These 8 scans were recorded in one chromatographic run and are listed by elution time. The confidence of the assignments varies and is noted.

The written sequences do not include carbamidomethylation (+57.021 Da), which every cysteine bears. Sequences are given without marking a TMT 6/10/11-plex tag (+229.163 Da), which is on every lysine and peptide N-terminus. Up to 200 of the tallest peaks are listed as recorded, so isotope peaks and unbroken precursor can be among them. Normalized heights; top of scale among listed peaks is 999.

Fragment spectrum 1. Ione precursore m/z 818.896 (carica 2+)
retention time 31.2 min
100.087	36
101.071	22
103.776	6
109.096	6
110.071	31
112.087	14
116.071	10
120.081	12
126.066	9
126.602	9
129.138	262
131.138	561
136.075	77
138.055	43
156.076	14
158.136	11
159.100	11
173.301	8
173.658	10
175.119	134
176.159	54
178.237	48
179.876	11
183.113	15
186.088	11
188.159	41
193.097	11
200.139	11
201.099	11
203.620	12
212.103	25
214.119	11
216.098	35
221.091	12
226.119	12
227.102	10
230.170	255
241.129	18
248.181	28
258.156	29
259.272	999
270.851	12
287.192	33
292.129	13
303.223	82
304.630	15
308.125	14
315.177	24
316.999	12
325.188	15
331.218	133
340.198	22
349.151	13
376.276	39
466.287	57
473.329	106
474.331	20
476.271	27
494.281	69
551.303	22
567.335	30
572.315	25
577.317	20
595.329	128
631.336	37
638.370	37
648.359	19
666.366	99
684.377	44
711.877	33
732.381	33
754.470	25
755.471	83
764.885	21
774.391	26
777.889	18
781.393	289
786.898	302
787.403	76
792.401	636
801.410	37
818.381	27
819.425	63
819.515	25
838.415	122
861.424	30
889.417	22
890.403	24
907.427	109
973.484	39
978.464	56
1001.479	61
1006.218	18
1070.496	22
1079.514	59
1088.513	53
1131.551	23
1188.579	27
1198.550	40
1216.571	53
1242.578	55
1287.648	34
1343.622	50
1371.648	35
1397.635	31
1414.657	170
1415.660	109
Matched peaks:
175.119,y(1)
331.218,b(1)
494.281,b(2)
595.329,b(3)
666.366,b(4)
781.393,b(5)
838.415,b(6)
1001.479,b(7)
1088.513,b(8)
1216.571,b(9)
258.156,y(2)-CH4SO
572.315,y(5)-CH4SO
792.401,y(7)-CH4SO
907.427,y(8)-CH4SO
978.464,y(9)-CH4SO
1079.514,y(10)-CH4SO
1242.578,y(11)-CH4SO
476.271,b(2)-H2O
577.317,b(3)-H2O
648.359,b(4)-H2O
1070.496,b(8)-H2O
1198.550,b(9)-H2O
303.223,a(1)
466.287,a(2)
567.335,a(3)
638.370,a(4)
973.484,a(7)
1188.579,a(9)
786.898,prec-CH4SO++
308.125,int. GYS
101.071,imm(Q)
112.087,imm(R-NH3)
136.075,imm(Y)
230.170,tag ion
129.138,reporter ion
131.138,reporter ion
787.403,prec-CH4SO++ M+1
Proposed peptides:
#1 TYTADGYSQVM(ox)R - very strong, 99%
Modified residues: oxidation on M11
Chemical formula: C67[13C]4H110N17[15N]O24S
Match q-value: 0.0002
Taxon: Bacillus subtilis
Measured neutral mass: 1635.777 Da

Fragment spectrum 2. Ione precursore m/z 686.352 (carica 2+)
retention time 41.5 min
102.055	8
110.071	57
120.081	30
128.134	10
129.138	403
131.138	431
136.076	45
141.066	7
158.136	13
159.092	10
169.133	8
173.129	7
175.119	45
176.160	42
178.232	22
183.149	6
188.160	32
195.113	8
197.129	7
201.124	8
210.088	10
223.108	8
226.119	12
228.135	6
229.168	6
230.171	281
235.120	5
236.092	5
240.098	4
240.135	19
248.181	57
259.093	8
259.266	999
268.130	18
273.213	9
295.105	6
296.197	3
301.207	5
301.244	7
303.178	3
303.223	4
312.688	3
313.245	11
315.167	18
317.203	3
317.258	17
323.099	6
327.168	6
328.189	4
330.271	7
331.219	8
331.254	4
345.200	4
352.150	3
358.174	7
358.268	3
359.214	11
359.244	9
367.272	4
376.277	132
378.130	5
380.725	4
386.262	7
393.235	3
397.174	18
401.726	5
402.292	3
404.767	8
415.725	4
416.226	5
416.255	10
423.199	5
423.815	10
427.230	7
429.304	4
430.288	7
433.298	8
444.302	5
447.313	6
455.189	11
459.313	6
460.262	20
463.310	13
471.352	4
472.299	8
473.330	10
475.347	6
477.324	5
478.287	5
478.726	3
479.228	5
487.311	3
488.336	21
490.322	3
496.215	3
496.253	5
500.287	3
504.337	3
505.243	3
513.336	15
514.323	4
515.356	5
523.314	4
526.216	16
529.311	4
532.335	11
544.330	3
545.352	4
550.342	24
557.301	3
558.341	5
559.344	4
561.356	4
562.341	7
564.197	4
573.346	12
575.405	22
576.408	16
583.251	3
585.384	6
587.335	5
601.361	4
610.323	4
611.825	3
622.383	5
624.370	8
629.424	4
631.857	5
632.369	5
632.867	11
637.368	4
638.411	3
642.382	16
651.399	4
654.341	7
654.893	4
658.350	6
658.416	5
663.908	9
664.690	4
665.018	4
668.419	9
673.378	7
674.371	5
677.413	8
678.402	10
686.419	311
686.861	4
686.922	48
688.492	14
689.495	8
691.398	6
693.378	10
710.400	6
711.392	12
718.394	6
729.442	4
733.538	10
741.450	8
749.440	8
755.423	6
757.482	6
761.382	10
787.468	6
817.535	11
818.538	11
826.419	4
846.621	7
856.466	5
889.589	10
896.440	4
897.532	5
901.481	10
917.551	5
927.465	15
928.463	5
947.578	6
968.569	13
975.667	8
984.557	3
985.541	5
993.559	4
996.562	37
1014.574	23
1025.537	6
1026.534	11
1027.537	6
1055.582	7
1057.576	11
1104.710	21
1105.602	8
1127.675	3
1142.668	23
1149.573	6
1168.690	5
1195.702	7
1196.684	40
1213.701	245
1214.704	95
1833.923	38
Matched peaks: -
Proposed peptides: not identified
Measured neutral mass: 1370.689 Da

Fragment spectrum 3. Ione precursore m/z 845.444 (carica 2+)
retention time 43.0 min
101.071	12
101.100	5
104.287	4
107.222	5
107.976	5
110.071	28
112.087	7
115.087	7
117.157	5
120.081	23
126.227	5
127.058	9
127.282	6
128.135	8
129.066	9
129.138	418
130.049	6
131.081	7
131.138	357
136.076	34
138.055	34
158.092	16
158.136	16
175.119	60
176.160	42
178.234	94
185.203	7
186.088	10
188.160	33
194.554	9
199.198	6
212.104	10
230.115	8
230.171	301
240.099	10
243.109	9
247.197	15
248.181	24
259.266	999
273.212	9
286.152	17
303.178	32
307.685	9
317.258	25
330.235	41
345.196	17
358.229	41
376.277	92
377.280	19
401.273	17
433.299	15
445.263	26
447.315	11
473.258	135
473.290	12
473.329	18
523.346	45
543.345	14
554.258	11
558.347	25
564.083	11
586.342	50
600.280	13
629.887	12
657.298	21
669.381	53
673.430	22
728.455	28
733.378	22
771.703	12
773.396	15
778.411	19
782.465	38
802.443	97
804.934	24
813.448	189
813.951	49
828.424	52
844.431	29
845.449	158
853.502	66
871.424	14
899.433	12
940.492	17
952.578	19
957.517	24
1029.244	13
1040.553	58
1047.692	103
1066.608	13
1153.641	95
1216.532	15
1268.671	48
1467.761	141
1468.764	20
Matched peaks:
175.119,y(1)
303.178,y(2)
773.396,y(6)
957.517,y(8)
358.229,b(1)
473.258,b(2)
586.342,b(3)
733.378,b(4)
158.092,y(1)-NH3
286.152,y(2)-NH3
657.298,y(5)-NH3
940.492,y(8)-NH3
1040.553,y(9)-CH4SO
1153.641,y(10)-CH4SO
1268.671,y(11)-CH4SO
669.381,b(4)-CH4SO
782.465,b(5)-CH4SO
853.502,b(6)-CH4SO
1066.608,b(8)-CH4SO
330.235,a(1)
445.263,a(2)
558.347,a(3)
813.448,prec-CH4SO++
845.449,prec++
101.071,imm(Q)
112.087,imm(R-NH3)
230.171,tag ion
128.135,reporter ion
129.138,reporter ion
131.138,reporter ion
813.951,prec-CH4SO++ M+1
Proposed peptides:
#1 QDLM(ox)IAVNQEQR - strong, 90%
Modified residues: oxidation on M4
Chemical formula: C67[13C]4H121N20[15N]O24S
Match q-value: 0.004
Taxon: Bacillus subtilis
Measured neutral mass: 1688.873 Da

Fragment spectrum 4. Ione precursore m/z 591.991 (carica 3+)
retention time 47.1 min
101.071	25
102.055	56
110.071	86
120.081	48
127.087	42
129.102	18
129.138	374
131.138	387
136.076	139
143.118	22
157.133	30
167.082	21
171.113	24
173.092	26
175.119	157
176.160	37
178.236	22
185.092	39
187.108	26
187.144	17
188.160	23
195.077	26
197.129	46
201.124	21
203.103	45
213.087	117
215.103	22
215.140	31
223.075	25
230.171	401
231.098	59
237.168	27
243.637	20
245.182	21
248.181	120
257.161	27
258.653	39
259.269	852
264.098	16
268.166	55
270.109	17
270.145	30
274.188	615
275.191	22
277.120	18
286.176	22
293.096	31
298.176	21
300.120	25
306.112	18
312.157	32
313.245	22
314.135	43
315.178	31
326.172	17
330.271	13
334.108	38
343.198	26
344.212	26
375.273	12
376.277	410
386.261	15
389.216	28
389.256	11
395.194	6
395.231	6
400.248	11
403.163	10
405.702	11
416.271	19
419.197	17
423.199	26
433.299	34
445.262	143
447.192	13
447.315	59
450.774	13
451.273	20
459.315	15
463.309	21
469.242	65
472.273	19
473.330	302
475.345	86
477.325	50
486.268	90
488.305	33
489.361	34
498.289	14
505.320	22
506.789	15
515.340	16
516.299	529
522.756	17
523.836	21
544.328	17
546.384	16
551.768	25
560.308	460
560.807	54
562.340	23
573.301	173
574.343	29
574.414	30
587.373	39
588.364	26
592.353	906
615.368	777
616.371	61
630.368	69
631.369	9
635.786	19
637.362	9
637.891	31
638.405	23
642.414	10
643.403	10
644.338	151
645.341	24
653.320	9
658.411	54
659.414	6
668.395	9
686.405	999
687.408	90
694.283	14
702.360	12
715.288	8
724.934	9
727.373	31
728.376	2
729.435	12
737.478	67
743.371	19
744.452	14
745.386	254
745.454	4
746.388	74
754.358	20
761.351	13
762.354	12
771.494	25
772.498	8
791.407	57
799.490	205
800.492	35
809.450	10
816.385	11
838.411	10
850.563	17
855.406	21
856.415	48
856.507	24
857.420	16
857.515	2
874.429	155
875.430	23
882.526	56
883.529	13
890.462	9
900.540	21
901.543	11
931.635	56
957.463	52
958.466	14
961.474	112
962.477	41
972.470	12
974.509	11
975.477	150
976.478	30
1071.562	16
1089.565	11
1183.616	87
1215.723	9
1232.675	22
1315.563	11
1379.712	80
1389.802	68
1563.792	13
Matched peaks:
175.119,y(1)
274.188,y(2)
389.216,y(3)
486.268,y(4)
243.637,y(4)++
573.301,y(5)
644.338,y(6)
745.386,y(7)
874.429,y(8)
975.477,y(9)
344.212,b(1)
445.262,b(2)
516.299,b(3)
615.368,b(4)
686.405,b(5)
799.490,b(6)
900.540,b(7)
257.161,y(2)-NH3
469.242,y(4)-NH3
727.373,y(7)-H2O
856.415,y(8)-H2O
957.463,y(9)-H2O
498.289,b(3)-H2O
668.395,b(5)-H2O
882.526,b(7)-H2O
488.305,a(3)
587.373,a(4)
658.411,a(5)
771.494,a(6)
143.118,int. AV-CO
167.082,int. SP-H2O
171.113,int. AV
173.092,int. TA
185.092,int. SP
187.108,int. DV-CO
187.144,int. LT-CO
197.129,int. LT-H2O
203.103,int. TE-CO
213.087,int. PD
215.103,int. DV
215.140,int. LT
231.098,int. TE
268.166,int. ALT-H2O
286.176,int. ALT
300.120,int. SPD
312.157,int. PDV
343.198,int. TAVA
102.055,imm(E)
230.171,tag ion
129.138,reporter ion
131.138,reporter ion
275.191,y(2) M+1
616.371,b(4) M+1
645.341,y(6) M+1
659.414,a(5) M+1
687.408,b(5) M+1
728.376,y(7)-H2O M+1
746.388,y(7) M+1
772.498,a(6) M+1
800.492,b(6) M+1
857.420,y(8)-H2O M+1
875.430,y(8) M+1
883.529,b(7)-H2O M+1
901.543,b(7) M+1
958.466,y(9)-H2O M+1
976.478,y(9) M+1
Proposed peptides:
#1 NTAVALTETASPDVR - very strong, 99%
Modified residues: only the fixed ones
Chemical formula: C72[13C]4H129N20[15N]O27
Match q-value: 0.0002
Taxon: Bacillus subtilis
Measured neutral mass: 1772.951 Da

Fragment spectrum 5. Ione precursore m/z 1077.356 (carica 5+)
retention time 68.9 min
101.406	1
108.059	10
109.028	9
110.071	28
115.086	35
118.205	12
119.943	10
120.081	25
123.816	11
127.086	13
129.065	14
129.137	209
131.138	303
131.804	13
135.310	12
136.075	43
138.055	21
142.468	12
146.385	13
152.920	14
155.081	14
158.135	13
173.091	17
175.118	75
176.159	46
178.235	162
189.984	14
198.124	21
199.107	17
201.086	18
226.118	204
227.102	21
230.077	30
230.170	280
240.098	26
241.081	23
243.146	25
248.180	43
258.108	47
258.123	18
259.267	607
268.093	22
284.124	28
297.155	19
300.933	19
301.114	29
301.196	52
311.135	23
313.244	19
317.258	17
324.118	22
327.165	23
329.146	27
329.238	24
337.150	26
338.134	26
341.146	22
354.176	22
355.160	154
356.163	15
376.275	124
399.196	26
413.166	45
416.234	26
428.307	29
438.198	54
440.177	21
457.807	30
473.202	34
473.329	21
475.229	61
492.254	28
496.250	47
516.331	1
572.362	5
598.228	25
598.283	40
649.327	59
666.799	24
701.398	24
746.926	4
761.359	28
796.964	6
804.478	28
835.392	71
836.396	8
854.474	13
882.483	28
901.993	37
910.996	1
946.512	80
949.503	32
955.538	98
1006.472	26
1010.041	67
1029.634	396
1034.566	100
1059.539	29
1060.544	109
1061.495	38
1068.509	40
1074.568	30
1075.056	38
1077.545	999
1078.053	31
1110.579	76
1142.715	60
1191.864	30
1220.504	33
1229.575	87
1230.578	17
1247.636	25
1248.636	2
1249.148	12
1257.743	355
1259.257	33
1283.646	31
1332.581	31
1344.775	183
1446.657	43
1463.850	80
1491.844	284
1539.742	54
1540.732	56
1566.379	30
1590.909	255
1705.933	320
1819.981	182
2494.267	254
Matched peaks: -
Proposed peptides: unassigned
Measured neutral mass: 5381.744 Da

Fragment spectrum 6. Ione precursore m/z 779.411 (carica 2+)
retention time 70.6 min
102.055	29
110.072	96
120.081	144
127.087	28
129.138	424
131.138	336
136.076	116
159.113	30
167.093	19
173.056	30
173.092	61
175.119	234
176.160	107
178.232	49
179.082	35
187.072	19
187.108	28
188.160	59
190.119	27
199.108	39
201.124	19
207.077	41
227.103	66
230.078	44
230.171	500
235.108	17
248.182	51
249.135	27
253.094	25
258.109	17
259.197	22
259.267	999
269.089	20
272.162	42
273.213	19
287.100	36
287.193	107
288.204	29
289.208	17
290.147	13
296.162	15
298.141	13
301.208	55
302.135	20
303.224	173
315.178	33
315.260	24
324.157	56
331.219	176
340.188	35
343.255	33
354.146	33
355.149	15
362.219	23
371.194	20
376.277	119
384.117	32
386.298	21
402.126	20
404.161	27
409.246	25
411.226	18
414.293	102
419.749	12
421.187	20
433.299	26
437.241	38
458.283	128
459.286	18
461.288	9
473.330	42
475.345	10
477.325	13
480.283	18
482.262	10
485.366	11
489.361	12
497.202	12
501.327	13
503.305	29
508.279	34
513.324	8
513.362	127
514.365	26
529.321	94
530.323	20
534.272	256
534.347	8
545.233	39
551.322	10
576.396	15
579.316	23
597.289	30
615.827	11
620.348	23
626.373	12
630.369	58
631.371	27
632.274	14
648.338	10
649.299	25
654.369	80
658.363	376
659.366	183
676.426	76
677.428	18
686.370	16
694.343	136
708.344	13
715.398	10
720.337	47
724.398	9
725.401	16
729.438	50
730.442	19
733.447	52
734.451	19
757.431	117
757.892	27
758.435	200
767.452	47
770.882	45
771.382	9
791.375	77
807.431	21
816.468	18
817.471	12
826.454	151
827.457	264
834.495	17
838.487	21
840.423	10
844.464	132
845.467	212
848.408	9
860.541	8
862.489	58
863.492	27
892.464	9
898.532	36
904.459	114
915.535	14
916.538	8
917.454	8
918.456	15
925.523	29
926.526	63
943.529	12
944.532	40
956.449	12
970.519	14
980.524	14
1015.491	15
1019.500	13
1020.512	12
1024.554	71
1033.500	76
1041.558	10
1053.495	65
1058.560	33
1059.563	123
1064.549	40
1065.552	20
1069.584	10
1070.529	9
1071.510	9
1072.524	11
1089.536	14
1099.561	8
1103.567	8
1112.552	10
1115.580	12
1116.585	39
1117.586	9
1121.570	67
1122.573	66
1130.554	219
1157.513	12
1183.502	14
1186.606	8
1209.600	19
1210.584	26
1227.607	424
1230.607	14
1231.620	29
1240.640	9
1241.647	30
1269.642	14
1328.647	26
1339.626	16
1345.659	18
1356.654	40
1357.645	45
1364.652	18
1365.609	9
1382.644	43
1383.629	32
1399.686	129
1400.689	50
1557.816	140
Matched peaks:
175.119,y(1)
290.147,y(2)
421.187,y(3)
534.272,y(4)
649.299,y(5)
720.337,y(6)
791.375,y(7)
904.459,y(8)
1033.500,y(9)
1130.554,y(10)
1227.607,y(11)
331.219,b(1)
654.369,b(4)
767.452,b(5)
838.487,b(6)
1024.554,b(8)
404.161,y(3)-NH3
632.274,y(5)-NH3
1015.491,y(9)-H2O
1112.552,y(10)-H2O
1209.600,y(11)-H2O
1210.584,y(11)-NH3
303.224,a(1)
626.373,a(4)
1557.816,prec
258.109,int. AAD
324.157,int. PPE
340.188,int. PEL
371.194,int. LAAD
411.226,int. PELA
437.241,int. PPEL
482.262,int. PELAA
508.279,int. PPELA
579.316,int. PPELAA
597.289,int. PELAAD
102.055,imm(E)
230.171,tag ion
129.138,reporter ion
131.138,reporter ion
Proposed peptides:
#1 TPPELAADIMDR - very strong, 99%
Modified residues: only the fixed ones
Chemical formula: C64[13C]4H113N16[15N]O22S
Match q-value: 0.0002
Taxon: Bacillus subtilis
Measured neutral mass: 1556.807 Da

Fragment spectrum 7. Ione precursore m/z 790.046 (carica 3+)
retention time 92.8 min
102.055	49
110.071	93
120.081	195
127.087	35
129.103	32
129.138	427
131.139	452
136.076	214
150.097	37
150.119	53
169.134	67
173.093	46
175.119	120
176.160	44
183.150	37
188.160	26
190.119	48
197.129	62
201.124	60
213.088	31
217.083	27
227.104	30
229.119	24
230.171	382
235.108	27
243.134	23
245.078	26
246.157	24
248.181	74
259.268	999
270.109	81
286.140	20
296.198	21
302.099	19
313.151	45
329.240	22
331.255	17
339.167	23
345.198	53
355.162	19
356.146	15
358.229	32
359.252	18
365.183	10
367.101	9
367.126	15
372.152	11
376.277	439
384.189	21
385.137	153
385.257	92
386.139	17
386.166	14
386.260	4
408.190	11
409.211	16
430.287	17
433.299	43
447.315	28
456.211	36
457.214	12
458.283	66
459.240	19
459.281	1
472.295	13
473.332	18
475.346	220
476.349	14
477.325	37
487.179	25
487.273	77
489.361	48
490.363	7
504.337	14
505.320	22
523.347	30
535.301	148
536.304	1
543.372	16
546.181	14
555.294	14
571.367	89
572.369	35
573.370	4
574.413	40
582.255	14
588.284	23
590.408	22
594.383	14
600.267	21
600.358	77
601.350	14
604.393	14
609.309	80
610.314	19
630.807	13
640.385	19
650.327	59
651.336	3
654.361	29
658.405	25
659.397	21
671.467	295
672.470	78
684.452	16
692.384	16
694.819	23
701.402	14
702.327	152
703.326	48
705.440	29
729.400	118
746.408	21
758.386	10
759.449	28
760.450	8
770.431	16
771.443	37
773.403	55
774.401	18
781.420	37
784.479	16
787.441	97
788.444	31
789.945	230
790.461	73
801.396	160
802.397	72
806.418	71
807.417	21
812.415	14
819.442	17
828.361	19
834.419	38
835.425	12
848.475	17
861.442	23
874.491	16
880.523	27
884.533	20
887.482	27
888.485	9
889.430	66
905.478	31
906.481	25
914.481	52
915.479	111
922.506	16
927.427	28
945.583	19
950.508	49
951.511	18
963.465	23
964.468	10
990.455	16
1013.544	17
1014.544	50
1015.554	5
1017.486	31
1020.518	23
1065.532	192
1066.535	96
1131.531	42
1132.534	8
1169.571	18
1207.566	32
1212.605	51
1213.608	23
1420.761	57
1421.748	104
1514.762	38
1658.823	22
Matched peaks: -
Proposed peptides: not identified
Measured neutral mass: 2367.116 Da
Several fragments fit a peptide of similar m/z: DLLSEYDFPGDDVPVVK/3 at m/z 789.42, with y(1) 376.277, b(2) 458.283, y(2) 475.346, b(3) 571.367, y(3) 574.413, y(4) 671.467, b(5) 787.441, b(6) 950.508, b(7) 1065.532, b(8) 1212.605

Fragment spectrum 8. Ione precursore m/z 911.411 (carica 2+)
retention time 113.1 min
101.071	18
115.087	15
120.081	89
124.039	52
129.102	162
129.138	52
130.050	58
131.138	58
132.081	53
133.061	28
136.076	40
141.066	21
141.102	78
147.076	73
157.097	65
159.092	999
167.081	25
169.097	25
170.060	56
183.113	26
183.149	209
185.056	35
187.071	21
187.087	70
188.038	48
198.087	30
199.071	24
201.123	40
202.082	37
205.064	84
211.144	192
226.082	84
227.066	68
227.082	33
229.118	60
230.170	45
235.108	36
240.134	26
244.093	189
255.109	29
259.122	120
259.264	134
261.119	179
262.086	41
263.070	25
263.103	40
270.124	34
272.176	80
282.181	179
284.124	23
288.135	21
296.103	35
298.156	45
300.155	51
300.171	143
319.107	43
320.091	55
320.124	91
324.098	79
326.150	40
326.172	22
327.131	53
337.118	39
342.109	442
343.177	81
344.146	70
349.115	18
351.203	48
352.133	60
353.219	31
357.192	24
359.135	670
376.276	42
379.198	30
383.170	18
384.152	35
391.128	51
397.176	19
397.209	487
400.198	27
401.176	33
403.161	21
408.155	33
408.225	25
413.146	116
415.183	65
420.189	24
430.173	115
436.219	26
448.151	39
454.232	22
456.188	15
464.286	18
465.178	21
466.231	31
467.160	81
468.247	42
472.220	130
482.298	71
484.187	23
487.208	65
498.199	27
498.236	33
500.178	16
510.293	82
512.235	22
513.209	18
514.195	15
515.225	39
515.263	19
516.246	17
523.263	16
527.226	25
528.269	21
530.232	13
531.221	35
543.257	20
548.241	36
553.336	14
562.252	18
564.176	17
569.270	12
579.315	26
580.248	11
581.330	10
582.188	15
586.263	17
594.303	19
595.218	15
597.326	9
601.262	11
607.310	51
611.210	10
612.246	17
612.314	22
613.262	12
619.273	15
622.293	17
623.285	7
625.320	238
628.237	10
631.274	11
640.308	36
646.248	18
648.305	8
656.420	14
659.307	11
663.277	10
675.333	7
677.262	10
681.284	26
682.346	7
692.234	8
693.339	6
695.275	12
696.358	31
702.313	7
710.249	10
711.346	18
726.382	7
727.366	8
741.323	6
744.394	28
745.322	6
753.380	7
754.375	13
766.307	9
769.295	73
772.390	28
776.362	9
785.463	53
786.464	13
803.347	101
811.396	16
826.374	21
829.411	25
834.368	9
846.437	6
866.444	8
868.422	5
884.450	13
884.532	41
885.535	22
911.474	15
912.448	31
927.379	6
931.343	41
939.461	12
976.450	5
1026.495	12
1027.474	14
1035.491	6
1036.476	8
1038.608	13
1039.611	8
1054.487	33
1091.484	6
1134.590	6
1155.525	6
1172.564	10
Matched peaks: -
Proposed peptides: unknown
Measured neutral mass: 1820.807 Da

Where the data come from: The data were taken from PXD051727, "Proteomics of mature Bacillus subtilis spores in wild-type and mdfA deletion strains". Biological source: Bacillus subtilis PY79. Sample details: strain: PY79; material: mature spores; extract: high pH reversed-phase peptide fraction; fraction: 2. Cleaved with trypsin. Note that the instrument was Orbitrap Fusion.